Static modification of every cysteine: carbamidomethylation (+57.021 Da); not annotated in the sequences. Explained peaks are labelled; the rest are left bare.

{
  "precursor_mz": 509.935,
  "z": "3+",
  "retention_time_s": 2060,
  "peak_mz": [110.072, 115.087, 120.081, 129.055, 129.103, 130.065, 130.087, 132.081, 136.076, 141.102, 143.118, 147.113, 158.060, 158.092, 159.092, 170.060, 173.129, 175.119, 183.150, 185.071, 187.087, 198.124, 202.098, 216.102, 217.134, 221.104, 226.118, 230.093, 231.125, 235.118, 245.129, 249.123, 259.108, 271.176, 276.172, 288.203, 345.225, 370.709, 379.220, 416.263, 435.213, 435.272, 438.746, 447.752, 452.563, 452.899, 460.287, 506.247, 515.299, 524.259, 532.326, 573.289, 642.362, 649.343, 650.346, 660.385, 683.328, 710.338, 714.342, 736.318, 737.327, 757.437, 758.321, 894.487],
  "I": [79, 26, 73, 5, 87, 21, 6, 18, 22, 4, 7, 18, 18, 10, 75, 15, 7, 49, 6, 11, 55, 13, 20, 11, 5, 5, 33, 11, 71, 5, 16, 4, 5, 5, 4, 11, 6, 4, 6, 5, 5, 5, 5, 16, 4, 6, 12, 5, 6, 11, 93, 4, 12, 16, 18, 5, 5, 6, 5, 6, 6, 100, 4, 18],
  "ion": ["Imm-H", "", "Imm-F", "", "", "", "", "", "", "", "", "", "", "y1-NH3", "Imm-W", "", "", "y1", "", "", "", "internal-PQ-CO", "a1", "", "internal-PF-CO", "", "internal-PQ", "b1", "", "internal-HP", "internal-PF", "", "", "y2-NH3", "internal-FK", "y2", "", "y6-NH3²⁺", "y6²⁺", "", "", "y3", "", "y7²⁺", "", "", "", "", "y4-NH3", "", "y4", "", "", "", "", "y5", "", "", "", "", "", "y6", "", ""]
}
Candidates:
1. (carb)-WEFKHPQPFLR, 99%
PTMs: carbamylation on the N-terminus | Chemical formula: C74H102N20O16 | Monoisotopic mass: 1526.7783 Da | Intensity explained: 53% | Backbone bonds with an ion: 8 of 10 | Protein: Bifunctional glutamate/proline--tRNA ligase (EPRS1, P07814) | Position in protein: 1153-1163 | Organism: Homo sapiens | Measured neutral mass: 1526.783 Da | Order not fixed by the main ion series: E2-K4

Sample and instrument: Derived from Homo sapiens. Recorded for this sample: material: lung tissue; clinical group: adjacent non-tumor lung; method: label-free LC-MS/MS, Q Exactive, basic reversed-phase fractionation; fraction: bRPLC fraction 08. Digestion: trypsin. Fragmentation mode: HCD.